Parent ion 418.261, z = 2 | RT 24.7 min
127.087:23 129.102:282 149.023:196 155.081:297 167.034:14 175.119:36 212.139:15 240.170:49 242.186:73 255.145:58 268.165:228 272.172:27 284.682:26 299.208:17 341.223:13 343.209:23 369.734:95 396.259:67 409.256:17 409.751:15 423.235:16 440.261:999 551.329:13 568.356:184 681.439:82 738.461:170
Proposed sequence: PGLKPAPR - 0.99
Modified residues: none
Elemental formula: C38H66N12O9
Intensity explained: 83%
Bonds covered: 7 of 7
Protein match: Protein sprouty homolog 2 (SPRY2, O43597)
Organism: Homo sapiens
Neutral mass: 834.507 Da
Ion assignments:
m/z 440.261: y4+
m/z 155.081: b2+
m/z 268.165: b3+
m/z 568.356: y5+
m/z 738.461: y7+
m/z 369.734: y7++
m/z 681.439: y6+
m/z 242.186: internal LK
m/z 396.259: b4+
m/z 255.145: y2-NH3+
m/z 240.170: a3+
m/z 175.119: y1+
m/z 272.172: y2+
m/z 284.682: y5++
m/z 343.209: y3+
m/z 127.087: a2+
m/z 409.256: prec-H2O++
m/z 299.208: internal GLK
m/z 423.235: y4-NH3+
m/z 409.751: prec-NH3++
m/z 551.329: y5-NH3+
m/z 341.223: y6++

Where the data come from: organism=Homo sapiens. enzyme=trypsin. Fragmentation: HCD.